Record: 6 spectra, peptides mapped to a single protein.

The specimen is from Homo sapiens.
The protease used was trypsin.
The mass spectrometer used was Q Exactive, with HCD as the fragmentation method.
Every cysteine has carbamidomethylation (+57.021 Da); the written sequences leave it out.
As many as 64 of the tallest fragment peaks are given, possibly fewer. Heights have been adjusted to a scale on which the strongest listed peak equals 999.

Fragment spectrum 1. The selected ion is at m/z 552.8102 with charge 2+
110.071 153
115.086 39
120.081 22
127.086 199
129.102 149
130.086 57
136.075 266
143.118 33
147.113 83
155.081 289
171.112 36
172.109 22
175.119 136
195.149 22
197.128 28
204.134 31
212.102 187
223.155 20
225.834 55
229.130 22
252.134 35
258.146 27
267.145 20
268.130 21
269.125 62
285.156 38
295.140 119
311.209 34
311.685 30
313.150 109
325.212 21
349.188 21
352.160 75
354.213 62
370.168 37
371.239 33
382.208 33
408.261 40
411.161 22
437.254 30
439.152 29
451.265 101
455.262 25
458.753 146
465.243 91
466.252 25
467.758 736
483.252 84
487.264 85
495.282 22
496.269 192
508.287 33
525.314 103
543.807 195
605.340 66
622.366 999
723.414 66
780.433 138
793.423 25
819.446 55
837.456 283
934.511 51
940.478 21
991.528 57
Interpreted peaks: y1 (175.12); y3 (371.24); y5 (525.31); y6 (622.37); y6^2+ (311.69); y7 (723.41); y8 (780.43); y9 (837.46); y10 (934.51); y10^2+ (467.76); y11 (991.53); y11^2+ (496.27); b2 (171.11); b5 (382.21); b6 (483.25); y3-NH3 (354.21); y4-NH3 (451.27); y5-NH3 (508.29); y6-NH3 (605.34); y9-H2O (819.45); y10-H2O^2+ (458.75); y11-H2O^2+ (487.26); b6-H2O (465.24); a2 (143.12); a6 (455.26); parent-H2O^2+ (543.81); GP-CO internal (127.09); GP internal (155.08); PV internal (197.13); GPG internal (212.10); PGP internal (252.13); GPGG internal (269.13); PGGT internal (313.15); PGPP internal (349.19)
Call: LGPGGTPGPPVR
How sure: 99%

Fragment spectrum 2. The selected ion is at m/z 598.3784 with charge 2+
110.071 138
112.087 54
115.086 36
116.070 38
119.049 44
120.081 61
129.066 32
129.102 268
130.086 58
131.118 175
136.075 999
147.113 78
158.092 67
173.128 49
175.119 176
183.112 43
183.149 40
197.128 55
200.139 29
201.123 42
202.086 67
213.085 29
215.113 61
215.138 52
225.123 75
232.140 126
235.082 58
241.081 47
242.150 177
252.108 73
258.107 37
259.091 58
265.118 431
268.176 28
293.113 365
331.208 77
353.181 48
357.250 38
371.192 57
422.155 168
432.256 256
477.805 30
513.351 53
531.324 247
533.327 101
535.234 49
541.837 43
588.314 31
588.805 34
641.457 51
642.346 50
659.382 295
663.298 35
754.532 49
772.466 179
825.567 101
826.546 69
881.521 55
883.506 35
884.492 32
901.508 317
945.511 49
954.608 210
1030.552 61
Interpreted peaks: y1 (147.11); y3 (357.25); y4 (513.35); y6 (754.53); y7 (825.57); y8 (954.61); y8^2+ (477.81); y9^2+ (541.84); b2 (242.15); b3 (371.19); y1-H2O (129.10); y1-NH3 (130.09); y9-NH3^2+ (533.33); b2-NH3 (225.12); b3-H2O (353.18); immonium R-NH3 (112.09)
Call: IQEALKRPIK
How sure: 99%

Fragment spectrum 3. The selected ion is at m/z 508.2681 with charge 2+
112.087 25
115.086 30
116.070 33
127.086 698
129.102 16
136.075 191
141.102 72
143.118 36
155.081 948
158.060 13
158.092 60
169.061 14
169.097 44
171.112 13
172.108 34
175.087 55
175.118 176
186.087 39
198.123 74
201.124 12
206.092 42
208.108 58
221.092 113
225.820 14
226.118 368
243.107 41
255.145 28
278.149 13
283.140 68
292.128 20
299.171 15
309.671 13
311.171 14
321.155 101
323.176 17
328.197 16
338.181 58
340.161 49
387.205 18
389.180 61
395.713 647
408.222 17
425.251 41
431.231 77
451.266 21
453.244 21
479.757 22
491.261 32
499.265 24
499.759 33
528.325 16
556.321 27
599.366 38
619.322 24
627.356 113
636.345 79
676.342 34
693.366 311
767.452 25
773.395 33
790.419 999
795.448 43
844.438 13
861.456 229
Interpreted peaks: y1 (175.12); y2 (338.18); y3 (451.27); y5 (636.35); y6 (693.37); y7 (790.42); y7^2+ (395.71); y8 (861.46); y8^2+ (431.23); y9^2+ (479.76); b2 (155.08); b3 (226.12); y1-NH3 (158.09); y2-NH3 (321.16); y4-NH3 (491.26); y5-NH3 (619.32); y6-NH3 (676.34); y7-NH3 (773.40); y8-NH3 (844.44); b3-H2O (208.11); a2 (127.09); a3 (198.12); parent-H2O^2+ (499.27); parent-NH3^2+ (499.76); PA-CO internal (141.10); GL-CO internal (143.12); PA internal (169.10); GL internal (171.11); GQ internal (186.09); GQG internal (243.11); PGQ internal (283.14); QGL internal (299.17); PGQG internal (340.16); PGQGL internal (453.24); immonium R-NH3 (112.09); immonium Y (136.08)
Call: GPAPGQGLYR
How sure: 99%

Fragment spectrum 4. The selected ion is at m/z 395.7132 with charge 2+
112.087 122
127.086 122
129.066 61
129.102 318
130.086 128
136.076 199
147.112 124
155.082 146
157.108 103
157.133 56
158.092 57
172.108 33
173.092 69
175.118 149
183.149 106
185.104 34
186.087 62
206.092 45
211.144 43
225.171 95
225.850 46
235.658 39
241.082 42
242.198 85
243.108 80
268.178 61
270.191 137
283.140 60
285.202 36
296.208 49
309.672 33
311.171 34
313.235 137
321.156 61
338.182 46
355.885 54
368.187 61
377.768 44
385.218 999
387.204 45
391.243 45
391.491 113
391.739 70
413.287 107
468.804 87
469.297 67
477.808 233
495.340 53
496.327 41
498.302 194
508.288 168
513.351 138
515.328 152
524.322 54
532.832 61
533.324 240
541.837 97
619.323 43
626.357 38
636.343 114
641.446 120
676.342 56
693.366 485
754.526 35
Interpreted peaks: y1 (175.12); y2 (338.18); y4 (508.29); y5 (636.34); y6 (693.37); b2 (155.08); b3 (283.14); y1-H2O (157.11); y1-NH3 (158.09); y2-NH3 (321.16); y5-NH3 (619.32); y6-NH3 (676.34); a2 (127.09); parent-NH3^2+ (387.20); GQG internal (243.11); immonium R-NH3 (112.09); immonium Y (136.08)
Call: PGQGLYR
How sure: 98%

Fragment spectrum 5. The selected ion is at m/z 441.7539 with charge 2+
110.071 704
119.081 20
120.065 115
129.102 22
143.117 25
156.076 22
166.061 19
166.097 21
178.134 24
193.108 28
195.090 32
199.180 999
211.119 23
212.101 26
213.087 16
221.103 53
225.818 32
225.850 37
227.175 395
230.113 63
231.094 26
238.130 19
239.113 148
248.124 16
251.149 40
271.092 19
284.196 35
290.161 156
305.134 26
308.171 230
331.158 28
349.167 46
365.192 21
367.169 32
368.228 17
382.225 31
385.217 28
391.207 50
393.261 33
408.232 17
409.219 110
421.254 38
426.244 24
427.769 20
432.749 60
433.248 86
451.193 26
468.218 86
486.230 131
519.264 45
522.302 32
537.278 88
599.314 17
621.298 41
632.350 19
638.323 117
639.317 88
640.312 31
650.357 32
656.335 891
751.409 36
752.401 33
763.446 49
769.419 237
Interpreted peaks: y1 (120.07); y2 (248.12); y3 (349.17); y4 (486.23); y5 (599.31); y6 (656.34); y7 (769.42); y7^2+ (385.22); b2 (227.18); b3 (284.20); b7 (763.45); b7^2+ (382.23); y2-H2O (230.11); y2-NH3 (231.09); y3-H2O (331.16); y4-H2O (468.22); y6-H2O (638.32); y7-H2O (751.41); a2 (199.18); parent-H2O^2+ (432.75); HT-CO internal (211.12); HT-H2O internal (221.10); HT internal (239.11); IH internal (251.15); GIH internal (308.17); HTQ internal (367.17); GIHT internal (409.22); LGIH internal (421.25); immonium H (110.07)
Call: LLGIHTQT
How sure: 99%

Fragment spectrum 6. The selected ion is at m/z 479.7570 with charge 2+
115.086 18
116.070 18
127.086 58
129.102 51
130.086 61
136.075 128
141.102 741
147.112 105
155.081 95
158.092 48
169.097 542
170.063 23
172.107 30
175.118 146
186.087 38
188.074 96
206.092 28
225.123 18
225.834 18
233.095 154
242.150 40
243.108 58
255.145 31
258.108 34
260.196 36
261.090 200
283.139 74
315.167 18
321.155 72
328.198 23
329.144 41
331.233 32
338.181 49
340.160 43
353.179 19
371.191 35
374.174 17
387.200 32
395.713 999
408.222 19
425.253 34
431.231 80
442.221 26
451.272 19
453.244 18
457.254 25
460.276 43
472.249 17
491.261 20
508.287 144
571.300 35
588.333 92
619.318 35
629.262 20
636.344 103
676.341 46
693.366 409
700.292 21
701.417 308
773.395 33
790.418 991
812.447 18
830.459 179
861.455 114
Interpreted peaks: y1 (175.12); y2 (338.18); y4 (508.29); y5 (636.34); y6 (693.37); y7 (790.42); y7^2+ (395.71); y8 (861.46); y8^2+ (431.23); b2 (169.10); y1-NH3 (158.09); y2-NH3 (321.16); y4-NH3 (491.26); y5-NH3 (619.32); y6-NH3 (676.34); y7-NH3 (773.40); y7-NH3^2+ (387.20); a2 (141.10); PG-CO internal (127.09); PG internal (155.08); GQ internal (186.09); GQG internal (243.11); PGQ internal (283.14); PGQG internal (340.16); PGQGL internal (453.24); immonium Y (136.08)
Call: PAPGQGLYR
How sure: 99%

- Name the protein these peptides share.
  SWI/SNF-related matrix-associated actin-dependent regulator of chromatin subfamily D member 1 (SMARCD1, Q96GM5).

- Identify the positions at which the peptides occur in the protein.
  LGPGGTPGPPVR (28-39), GPAPGQGLYR (41-50), PAPGQGLYR (42-50), PGQGLYR (44-50), IQEALKRPIK (168-177), LLGIHTQT (304-311).

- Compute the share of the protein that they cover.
  That is 40 of 515 residues, so 8%.